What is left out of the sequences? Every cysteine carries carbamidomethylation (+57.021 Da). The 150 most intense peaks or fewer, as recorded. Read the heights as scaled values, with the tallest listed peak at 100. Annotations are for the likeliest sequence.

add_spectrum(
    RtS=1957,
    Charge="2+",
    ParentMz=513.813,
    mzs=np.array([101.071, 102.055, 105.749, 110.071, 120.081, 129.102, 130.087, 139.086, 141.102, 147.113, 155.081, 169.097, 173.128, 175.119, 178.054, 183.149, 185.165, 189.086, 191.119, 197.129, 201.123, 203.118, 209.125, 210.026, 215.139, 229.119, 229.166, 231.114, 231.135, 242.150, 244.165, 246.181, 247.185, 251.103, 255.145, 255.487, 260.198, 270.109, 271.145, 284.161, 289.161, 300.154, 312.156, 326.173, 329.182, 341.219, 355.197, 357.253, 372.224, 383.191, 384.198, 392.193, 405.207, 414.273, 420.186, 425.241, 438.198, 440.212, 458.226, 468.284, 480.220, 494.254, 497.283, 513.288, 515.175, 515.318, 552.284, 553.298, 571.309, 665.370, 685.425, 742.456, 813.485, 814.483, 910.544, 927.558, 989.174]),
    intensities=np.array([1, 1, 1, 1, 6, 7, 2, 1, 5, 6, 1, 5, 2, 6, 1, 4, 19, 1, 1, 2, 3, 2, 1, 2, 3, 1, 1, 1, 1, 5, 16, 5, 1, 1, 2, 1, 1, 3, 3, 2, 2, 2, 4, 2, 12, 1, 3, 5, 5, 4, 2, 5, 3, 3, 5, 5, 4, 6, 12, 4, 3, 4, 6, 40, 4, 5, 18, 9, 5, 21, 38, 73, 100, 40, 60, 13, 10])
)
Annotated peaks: [(101.071, "imm(Q)"), (102.055, "imm(E)"), (129.102, "y1-H2O"), (130.087, "y1-NH3"), (147.113, "y1"), (185.165, "a2"), (244.165, "y2"), (357.253, "y3"), (468.284, "y4-NH3"), (685.425, "y6"), (927.558, "y8")]
First choice: VLESIQIPK
ID confidence: probable, 95%
Molecular formula: C47H83N11O14; Monoisotopic mass: 1025.6121 Da; From protein: ARID domain-containing protein (CHLRE_12g508050v5, A0A2K3D2T6); Order taken from the database: L2-E3, S4-Q6

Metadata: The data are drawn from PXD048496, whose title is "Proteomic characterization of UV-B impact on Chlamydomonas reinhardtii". Organism of origin: Chlamydomonas reinhardtii. Sample details: material: cells, membrane-enriched pellet; treatment: UV-B; time: 16 h; medium: High Salt Medium. Proteins were cut into peptides with trypsin. Instrument used: Q Exactive HF.